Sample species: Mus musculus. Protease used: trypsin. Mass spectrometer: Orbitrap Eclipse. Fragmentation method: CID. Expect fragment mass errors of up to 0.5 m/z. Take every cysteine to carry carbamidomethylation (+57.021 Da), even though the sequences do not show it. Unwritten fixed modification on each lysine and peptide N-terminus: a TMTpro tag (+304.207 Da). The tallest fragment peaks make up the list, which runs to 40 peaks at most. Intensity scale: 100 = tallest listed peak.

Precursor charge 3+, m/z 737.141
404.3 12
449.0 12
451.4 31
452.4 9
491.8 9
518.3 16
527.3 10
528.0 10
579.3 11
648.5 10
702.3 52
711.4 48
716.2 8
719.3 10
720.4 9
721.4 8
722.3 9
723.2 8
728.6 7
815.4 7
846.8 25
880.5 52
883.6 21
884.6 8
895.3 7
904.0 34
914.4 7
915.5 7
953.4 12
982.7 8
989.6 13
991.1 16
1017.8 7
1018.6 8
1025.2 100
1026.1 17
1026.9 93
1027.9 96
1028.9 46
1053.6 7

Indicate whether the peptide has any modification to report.
None.

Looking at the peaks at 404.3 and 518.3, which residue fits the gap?
The gap amounts to 114.0; the matching residue is asparagine (N) at residue mass 114.0.

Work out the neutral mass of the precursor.
M = (m/z − 1.00728) × 3 = 2208.401 Da.

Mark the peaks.
y1 at 451.4 | y2 at 883.6 | y3 at 982.7 | y3^2 at 491.8 | y4 at 1053.6 | y6^2 at 648.5 | y10^2 at 846.8 | y11^2 at 904.0 | b1 at 404.3 | b2 at 518.3 | b4 at 728.6 | b5 at 815.4 | b8^2 at 579.3 | b11^2 at 880.5 | b4-17 at 711.4 | b6-18^2 at 449.0 | y1 isotope at 452.4 | y2 isotope at 884.6

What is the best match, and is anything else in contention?
VNPLSVLEAVKK
Match confidence: 99%

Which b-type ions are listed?
b1, b2, b4, b5, b8 and b11.